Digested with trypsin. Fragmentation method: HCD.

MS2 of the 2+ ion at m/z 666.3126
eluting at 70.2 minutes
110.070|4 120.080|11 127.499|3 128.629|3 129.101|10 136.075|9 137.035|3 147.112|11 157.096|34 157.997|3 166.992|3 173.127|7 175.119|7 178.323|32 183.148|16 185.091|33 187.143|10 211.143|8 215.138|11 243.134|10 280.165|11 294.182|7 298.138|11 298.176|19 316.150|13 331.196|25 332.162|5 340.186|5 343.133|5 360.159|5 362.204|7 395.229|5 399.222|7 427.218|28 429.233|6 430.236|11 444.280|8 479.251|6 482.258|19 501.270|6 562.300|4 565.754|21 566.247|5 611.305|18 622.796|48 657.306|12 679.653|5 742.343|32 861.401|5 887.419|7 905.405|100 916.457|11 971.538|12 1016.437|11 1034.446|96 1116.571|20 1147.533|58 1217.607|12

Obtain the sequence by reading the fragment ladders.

The neutral mass of the precursor (m/z 666.3126, 2+) is 1330.611 Da.

The y ions, taken from the C-terminus, build up from water plus a proton (19.018):
y1 147.112: +128.094 = K
y2 294.182: +147.070 = F
y3 395.229: +101.047 = T
y4 482.258: +87.029 = S
y5 611.305: +129.047 = E
y6 742.343: +131.038 = M
y7 905.405: +163.062 = Y
y8 1034.446: +129.041 = E
y9 1147.533: +113.087 = L/I
From: last y ion; to: whole peptide (MH+); difference: 184.08 = a gap that fits P + S (order open)

Starting from a proton (1.007), the b series reads from the N-terminus:
b2 185.091: +184.084 = a gap that fits P + S (order open)
b3 298.176: +113.085 = L/I
b4 427.218: +129.042 = E

These steps get as far as [184.084]LEYMESTFK, leaving the gaps open. Mass does not tell L from I, so L stands for either.

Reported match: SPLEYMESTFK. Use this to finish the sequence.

The gap of 184.084 is SP, calculated 184.085.
The peptide's calculated mass is 1330.612 Da.

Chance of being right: 0.99
Assigned peaks: 905.405: y7 | 1034.446: y8 | 1147.533: y9 | 622.796: y10++ | 157.096: a2 | 185.091: b2 | 742.343: y6 | 427.218: b4 | 565.754: y9-NH3++ | 298.176: b3 | 482.258: y4 | 611.305: y5 | 183.148: PL-CO internal | 657.306: p-H2O++ | 215.138: LE-CO internal | 147.112: y1 | 1016.437: y8-H2O | 280.165: b3-H2O | 120.080: imm(F) | 129.101: y1-H2O | 243.134: LE internal | 136.075: imm(Y) | 211.143: PL internal | 294.182: y2 | 399.222: a4 | 395.229: y3 | 340.186: PLE internal